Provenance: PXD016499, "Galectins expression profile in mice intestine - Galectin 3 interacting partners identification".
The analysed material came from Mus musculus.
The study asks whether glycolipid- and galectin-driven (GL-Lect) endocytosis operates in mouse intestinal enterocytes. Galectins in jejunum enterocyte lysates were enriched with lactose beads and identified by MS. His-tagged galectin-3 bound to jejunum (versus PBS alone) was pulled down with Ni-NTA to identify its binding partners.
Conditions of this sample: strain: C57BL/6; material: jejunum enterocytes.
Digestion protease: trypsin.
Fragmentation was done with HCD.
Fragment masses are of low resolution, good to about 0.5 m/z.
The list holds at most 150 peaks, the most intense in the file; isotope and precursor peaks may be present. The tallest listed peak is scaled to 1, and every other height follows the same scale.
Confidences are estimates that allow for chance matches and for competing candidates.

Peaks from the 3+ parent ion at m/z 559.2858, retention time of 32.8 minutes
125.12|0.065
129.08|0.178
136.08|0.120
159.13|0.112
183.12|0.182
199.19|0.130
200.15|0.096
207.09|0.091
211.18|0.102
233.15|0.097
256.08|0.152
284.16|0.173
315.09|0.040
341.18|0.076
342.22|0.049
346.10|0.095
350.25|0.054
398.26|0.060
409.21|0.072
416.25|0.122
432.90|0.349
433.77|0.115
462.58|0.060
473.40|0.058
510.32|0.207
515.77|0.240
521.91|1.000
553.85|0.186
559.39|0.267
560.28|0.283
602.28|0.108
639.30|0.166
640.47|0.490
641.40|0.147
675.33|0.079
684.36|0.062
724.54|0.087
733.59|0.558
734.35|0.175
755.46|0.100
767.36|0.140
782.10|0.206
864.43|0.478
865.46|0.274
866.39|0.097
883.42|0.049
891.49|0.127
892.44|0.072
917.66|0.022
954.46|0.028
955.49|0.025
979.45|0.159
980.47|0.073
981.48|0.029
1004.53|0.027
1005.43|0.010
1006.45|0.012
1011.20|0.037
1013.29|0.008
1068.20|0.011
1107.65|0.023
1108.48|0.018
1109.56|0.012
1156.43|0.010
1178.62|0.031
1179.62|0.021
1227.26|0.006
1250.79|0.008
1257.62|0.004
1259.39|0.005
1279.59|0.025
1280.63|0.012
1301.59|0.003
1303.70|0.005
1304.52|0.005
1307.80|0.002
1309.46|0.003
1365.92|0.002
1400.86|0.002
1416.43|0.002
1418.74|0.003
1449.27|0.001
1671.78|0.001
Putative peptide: LPWTAKDPGAETYAR
Probability correct: 99%
Alternatives: none in contention
Elemental formula: C76H114N20O23
Calculated monoisotopic mass: 1674.8366 Da
Precursor error: -0.6 ppm
Bonds covered: 11 of 14
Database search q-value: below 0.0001
Order not fixed by the main ion series: G9-A10, Y13-R15
What each peak is:
136.08  imm Y
159.13  imm W
183.12  a2
199.19  b3^2+
211.18  b2
409.21  y3
432.90  y8^2+
510.32  y4
521.91  y14^3+
639.30  y5
640.47  y12^2+
724.54  y13-H2O^2+
733.59  y13^2+
767.36  y7
782.10  y14^2+
864.43  y8
865.46  y8 iso1
891.49  b8-H2O
979.45  y9
980.47  y9 iso1
1107.65  y10
1108.48  y10 iso1
1178.62  y11
1179.62  y11 iso1
1279.59  y12
1280.63  y12 iso1